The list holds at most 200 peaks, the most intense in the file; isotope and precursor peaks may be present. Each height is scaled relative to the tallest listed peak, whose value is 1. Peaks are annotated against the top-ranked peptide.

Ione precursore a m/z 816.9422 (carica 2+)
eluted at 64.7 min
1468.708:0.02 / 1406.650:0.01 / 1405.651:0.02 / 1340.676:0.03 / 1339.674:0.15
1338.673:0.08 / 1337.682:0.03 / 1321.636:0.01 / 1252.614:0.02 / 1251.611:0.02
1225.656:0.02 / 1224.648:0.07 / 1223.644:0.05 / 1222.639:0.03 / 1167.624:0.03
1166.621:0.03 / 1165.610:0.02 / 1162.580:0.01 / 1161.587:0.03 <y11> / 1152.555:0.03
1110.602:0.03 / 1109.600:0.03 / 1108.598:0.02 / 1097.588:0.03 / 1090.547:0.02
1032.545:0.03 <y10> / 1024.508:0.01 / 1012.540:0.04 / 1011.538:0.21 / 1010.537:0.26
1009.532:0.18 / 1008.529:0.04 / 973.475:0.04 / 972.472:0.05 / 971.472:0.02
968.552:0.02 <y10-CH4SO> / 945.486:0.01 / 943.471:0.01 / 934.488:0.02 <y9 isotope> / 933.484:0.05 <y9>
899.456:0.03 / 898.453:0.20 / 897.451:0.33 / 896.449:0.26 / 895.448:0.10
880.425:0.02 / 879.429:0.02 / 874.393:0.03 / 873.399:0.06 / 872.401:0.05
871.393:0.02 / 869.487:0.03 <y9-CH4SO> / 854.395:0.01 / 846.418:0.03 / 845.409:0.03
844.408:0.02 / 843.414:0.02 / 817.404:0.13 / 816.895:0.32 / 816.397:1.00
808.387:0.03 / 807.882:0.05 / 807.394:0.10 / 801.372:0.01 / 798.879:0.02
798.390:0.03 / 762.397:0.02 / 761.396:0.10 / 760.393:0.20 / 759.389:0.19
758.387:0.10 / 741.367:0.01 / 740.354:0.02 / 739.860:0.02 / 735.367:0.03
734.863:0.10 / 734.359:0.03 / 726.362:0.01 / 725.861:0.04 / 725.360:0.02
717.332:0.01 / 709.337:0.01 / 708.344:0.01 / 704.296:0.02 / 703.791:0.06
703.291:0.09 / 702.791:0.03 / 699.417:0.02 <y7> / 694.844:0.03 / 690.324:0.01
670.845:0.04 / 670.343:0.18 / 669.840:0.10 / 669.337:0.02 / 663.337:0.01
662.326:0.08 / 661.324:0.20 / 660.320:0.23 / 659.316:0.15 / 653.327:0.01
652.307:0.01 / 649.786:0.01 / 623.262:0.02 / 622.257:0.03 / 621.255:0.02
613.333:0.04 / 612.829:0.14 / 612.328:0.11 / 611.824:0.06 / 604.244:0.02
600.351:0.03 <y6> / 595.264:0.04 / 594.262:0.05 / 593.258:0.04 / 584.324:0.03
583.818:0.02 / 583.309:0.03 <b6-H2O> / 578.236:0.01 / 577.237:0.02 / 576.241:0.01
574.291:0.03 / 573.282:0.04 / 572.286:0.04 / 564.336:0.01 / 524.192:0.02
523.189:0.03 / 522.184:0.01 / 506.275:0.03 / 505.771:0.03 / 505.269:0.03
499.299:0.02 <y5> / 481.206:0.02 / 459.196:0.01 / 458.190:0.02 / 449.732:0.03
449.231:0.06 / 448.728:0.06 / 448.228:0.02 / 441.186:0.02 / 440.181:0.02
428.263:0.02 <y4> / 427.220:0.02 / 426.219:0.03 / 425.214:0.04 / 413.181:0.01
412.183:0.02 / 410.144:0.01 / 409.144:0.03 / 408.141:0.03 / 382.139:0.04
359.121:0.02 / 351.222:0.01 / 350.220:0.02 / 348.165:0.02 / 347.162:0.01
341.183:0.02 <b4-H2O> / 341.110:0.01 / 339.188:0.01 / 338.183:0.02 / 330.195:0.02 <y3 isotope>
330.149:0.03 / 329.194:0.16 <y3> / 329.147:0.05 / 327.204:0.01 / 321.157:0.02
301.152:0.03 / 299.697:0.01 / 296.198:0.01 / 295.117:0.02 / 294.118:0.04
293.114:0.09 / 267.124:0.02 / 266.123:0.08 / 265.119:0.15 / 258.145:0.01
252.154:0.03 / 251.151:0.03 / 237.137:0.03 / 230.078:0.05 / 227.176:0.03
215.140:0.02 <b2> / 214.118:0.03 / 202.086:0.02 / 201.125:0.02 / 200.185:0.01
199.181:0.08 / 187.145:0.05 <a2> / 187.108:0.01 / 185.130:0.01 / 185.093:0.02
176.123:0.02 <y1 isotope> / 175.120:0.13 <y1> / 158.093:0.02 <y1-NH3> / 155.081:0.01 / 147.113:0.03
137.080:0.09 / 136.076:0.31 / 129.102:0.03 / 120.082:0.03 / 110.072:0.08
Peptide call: TLSGLEVSM(ox)VTAVPGR (confidence 90%)
Mods: oxidation on M9; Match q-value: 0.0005; Protein match: Glutathione reductase, mitochondrial (GSR, P00390); Protein positions: 301-316; Organism: Homo sapiens

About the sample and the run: Biological source: Homo sapiens. Sample details: strain: U-2 OS; material: cells. Protein digestion was performed with trypsin. Instrument: Q Exactive HF (fragmentation by HCD).